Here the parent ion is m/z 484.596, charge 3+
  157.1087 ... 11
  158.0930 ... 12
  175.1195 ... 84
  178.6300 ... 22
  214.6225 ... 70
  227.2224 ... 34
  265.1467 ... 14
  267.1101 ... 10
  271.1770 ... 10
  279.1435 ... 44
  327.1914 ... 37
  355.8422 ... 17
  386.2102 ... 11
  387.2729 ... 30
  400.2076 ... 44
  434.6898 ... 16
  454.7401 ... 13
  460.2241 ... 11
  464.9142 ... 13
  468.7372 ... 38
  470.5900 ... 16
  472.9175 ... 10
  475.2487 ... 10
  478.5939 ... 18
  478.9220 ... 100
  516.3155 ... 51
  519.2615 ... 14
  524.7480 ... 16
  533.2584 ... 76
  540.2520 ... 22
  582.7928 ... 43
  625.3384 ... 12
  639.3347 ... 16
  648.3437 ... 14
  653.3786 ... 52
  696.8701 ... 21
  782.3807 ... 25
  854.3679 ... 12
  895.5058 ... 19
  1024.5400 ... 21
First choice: RRDEIEHEVLR
Reliability: 0.99
Modified residues: none
Monoisotopic mass: 1450.7641 Da
Share of listed intensity explained: 79%
Backbone bonds with an ion: 9 of 10
Source protein: Arginine and glutamate-rich protein 1-A (arglu1a, Q6P5L7)
Location: 127-137
Taxon: Danio rerio
Order taken from the database: I5-E6
Fragment annotation: {"175.1195": "y1", "387.2729": "y3", "516.3155": "y4", "653.3786": "y5", "327.1914": "y5 2+", "895.5058": "y7", "1024.5400": "y8", "648.3437": "y10 2+", "157.1087": "b2 2+", "214.6225": "b3 2+", "279.1435": "b4 2+", "400.2076": "b6 2+", "468.7372": "b7 2+", "533.2584": "b8 2+", "582.7928": "b9 2+", "639.3347": "b10 2+", "158.0930": "y1-NH3", "271.1770": "y2-NH3", "540.2520": "b4-NH3", "782.3807": "b6-NH3", "460.2241": "b7-NH3 2+", "524.7480": "b8-NH3 2+", "478.5939": "precursor-H2O 3+", "478.9220": "precursor-NH3 3+", "267.1101": "EH internal"}

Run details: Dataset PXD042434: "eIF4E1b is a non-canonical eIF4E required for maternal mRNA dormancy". Sample from Danio rerio. The study asks how the germline-specific cap-binding protein eIF4E1b stores and represses maternal mRNAs in zebrafish. Interaction partners were identified by anti-GFP immunoprecipitation with mass spectrometry from oocytes and embryos expressing GFP-tagged eIF4E1b or eIF4E1c, with wild-type lysates as bead controls. TMT proteomics of embryo stages and proteomics of mutant gonads were also performed. The proteins were cleaved with trypsin. Fragmentation method: HCD.